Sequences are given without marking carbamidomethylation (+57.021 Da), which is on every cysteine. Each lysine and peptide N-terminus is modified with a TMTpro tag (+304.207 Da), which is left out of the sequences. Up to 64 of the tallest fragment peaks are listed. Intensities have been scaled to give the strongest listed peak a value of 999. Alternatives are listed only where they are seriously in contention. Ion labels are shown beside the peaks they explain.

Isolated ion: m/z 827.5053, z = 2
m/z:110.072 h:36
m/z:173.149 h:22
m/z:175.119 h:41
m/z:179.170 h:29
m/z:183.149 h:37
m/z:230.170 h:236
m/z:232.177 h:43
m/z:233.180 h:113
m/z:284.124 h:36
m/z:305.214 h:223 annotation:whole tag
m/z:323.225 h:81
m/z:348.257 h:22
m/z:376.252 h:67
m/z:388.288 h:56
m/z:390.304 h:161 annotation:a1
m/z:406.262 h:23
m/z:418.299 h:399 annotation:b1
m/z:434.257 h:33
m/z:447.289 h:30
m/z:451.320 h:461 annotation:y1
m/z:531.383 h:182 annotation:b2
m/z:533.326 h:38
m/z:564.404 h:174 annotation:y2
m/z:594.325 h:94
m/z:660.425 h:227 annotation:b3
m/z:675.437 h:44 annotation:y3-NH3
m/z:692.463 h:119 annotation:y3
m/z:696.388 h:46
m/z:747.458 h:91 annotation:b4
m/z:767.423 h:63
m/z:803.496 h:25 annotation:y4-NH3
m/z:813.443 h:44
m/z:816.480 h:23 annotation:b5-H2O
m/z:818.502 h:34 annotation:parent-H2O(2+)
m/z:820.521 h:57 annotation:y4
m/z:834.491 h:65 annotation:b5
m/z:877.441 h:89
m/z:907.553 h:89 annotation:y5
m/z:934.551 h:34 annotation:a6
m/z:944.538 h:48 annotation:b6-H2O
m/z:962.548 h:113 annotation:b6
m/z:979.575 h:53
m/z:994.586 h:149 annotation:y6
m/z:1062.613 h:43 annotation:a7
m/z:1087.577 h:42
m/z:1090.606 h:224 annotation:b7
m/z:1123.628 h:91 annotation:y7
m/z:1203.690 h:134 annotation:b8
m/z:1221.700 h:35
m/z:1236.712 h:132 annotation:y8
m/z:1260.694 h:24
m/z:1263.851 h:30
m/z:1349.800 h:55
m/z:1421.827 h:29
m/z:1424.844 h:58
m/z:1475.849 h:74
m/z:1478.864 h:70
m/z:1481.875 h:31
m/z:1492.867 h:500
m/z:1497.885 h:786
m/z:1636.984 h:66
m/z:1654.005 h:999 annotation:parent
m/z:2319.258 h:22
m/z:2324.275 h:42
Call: LLESSQQLK (99%)
Mods: only the fixed ones
Theoretical neutral mass: 1652.9958 Da
Share of listed intensity explained: 58%
Protein: Thioredoxin-related transmembrane protein 1 (TMX1, A0A9F2R2N8)
Protein's organism: Python bivittatus

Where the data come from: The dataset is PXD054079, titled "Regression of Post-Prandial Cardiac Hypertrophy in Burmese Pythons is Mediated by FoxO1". Source organism: Python bivittatus. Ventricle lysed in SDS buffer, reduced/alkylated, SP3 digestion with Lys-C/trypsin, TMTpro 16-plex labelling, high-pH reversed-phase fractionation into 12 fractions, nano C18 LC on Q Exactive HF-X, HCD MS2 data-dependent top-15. The proteins underwent trypsin digestion. For these measurements the instrument was Q Exactive HF-X. Processing: isotope clusters collapsed and converted to charge 1; other peaks left as measured.